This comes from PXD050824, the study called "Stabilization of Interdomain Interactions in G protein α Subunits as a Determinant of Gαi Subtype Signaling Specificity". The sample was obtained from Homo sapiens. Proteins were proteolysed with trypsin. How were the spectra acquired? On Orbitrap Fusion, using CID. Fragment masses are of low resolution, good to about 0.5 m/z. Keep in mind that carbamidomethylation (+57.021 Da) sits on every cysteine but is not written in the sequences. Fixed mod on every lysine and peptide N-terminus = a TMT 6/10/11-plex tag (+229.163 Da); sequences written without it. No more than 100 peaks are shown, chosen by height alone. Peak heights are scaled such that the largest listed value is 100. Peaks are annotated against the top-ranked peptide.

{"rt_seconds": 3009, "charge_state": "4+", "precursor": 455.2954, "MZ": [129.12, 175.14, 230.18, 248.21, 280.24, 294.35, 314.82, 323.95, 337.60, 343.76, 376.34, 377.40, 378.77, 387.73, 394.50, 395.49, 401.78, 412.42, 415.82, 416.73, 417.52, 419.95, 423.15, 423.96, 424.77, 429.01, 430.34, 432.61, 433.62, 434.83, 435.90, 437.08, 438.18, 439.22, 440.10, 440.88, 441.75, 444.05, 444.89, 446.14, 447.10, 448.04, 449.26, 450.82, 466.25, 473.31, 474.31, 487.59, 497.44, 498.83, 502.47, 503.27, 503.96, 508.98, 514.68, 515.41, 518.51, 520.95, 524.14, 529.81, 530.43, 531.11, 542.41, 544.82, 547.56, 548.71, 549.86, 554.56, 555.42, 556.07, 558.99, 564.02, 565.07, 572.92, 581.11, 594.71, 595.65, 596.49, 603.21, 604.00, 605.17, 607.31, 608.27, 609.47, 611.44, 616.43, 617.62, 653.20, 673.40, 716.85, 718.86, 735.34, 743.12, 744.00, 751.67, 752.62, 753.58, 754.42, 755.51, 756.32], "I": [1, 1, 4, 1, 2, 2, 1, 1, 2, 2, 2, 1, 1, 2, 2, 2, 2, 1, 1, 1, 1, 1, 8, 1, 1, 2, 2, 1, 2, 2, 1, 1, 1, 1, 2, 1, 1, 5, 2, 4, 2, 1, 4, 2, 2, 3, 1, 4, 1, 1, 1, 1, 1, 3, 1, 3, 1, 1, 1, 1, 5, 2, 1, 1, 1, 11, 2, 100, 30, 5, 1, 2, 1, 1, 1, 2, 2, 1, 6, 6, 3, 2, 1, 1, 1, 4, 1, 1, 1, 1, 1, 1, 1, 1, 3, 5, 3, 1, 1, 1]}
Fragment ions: y2 (473.31), y2 13C (474.31), y5++ (508.98), y7++ (616.43)
Peptide call: KSQEGKPK
Assignment confidence: good
Other possibilities: -
Calculated monoisotopic mass: 1817.1546 Da | Cleavages seen: 3 of 7 | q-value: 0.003 | Protein: Calpastatin (CAST, P20810) | Species: Homo sapiens | Stretches of unproven order: S2-Q3, E4-K6, P7-K8